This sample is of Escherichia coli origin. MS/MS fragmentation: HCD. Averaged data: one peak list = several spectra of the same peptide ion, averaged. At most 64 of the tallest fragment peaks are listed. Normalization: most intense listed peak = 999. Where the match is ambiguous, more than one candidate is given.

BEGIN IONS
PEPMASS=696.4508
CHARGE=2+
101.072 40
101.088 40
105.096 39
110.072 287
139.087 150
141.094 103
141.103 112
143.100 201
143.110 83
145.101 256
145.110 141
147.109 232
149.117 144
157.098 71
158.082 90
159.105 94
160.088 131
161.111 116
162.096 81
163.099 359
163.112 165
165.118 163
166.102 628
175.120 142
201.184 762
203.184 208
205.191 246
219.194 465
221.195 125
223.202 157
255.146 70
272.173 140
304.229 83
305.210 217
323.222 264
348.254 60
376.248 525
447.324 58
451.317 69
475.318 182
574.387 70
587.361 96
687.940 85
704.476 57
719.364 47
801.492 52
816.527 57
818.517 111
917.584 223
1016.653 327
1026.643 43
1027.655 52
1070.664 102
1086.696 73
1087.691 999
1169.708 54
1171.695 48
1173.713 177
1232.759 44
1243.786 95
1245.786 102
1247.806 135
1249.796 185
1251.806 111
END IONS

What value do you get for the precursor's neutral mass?
Neutral mass: 1390.887 Da; formula: (m/z − 1.00728) × 2.

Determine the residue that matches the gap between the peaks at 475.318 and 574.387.
The two peaks differ by 99.069; this matches valine (V), residue mass 99.068.

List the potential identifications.
(itraq8)-AVVNK(itraq8)PR
Estimated confidence: 0.99
Competing matches: nothing close

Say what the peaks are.
175.120 y1, 255.146 y2-NH3, 272.173 y2, 305.210 whole tag, 348.254 a1, 376.248 b1, 447.324 a2, 475.318 b2, 574.387 b3, 687.940 p-NH3++, 704.476 y3, 801.492 y4-NH3, 818.517 y4, 917.584 y5, 1016.653 y6

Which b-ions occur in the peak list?
b1, b2 and b3.

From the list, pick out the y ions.
y1, y2, y3, y4, y5 and y6.

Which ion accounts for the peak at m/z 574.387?
The identity of the m/z 574.387 peak is b3: the first 3 residues (AVV), charge 1+.